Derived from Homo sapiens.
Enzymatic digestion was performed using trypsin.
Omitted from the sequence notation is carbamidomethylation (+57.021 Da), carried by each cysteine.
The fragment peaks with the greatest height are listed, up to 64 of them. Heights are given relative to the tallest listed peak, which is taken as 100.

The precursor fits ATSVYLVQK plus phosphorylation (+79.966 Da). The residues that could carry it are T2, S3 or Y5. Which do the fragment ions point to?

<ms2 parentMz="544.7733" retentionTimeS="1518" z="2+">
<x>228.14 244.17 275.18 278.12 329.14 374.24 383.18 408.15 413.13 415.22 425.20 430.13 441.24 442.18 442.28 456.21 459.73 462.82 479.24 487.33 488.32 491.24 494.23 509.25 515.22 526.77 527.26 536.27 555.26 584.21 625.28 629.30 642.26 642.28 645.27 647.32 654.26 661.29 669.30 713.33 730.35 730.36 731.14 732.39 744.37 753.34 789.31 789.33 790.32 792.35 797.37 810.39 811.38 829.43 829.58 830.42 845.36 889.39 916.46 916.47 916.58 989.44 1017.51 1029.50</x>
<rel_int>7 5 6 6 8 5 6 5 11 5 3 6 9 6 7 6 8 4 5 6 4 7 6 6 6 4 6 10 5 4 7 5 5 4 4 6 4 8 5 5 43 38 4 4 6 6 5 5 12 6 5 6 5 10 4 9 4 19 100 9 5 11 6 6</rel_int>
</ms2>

Ion(s) y6 2+ at 415.22, y5 at 730.35 and y6 at 829.43: match for Y5, no match for S3. The assignment to Y5 agrees with y5 at 730.35, y6 at 829.43 and y7 at 916.46, while the assignment to T2 does not. The location is Y5: ATSVY(+79.97)LVQK.

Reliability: secure, 99%
Marked peaks: 916.46 y7 | 730.35 y5 | 536.27 parent-NH3 2+ | 829.43 y6 | 275.18 y2 | 509.25 y8 2+ | 1017.51 y8 | 487.33 y4 | 713.33 y5-NH3 | 374.24 y3 | 415.22 y6 2+ | 555.26 VY(+79.97)LV internal | 584.21 b5-H2O